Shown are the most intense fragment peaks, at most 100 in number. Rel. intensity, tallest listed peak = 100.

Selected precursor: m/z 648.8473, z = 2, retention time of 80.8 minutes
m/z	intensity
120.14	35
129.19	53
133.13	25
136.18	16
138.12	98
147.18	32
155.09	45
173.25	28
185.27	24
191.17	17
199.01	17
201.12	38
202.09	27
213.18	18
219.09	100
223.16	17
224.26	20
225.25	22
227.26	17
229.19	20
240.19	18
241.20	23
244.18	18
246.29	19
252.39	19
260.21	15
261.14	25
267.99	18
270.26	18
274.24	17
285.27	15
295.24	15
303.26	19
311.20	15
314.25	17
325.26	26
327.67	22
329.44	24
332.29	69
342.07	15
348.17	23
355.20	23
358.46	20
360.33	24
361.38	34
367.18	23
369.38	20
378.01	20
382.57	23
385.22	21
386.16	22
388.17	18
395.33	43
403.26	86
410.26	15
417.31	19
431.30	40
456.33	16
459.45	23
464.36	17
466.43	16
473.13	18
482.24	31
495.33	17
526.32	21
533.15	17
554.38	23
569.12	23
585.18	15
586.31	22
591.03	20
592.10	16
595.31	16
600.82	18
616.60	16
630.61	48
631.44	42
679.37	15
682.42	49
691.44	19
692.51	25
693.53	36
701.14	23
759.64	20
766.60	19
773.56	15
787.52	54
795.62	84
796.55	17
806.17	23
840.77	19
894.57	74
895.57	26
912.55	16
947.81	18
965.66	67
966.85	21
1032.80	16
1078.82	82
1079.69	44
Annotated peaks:
y1 +K 147.18
y3 +FT 395.33
y4 +A 466.43
y5 +E 595.31
y6 +S 682.42
y7 +L 795.62
y8 +V 894.57
y9 +A 965.66
y10 +L 1078.82
b2 +AM(ox) 219.09
b3 +L 332.29
b4 +A 403.26
y1-H2O 129.19
b2-H2O 201.12
b3-H2O 314.25
b4-H2O 385.22
a2 191.17
imm F 120.14
y7+i 796.55
y8+i 895.57
y9+i 966.85
y10+i 1079.69
Candidate peptides: {"AM(ox)LAVLSEAFTK": "99%"}
PTMs: oxidation on M2
Explained intensity: 36%
Bonds covered: 9 of 11
Protein match: Glycine--tRNA ligase (glyQS, Q9RSR5)
Residues: 369-380
Protein's organism: Deinococcus radiodurans

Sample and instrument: Protein digestion was performed with trypsin. These are HCD spectra. Fragment m/z values are accurate only to about 0.5.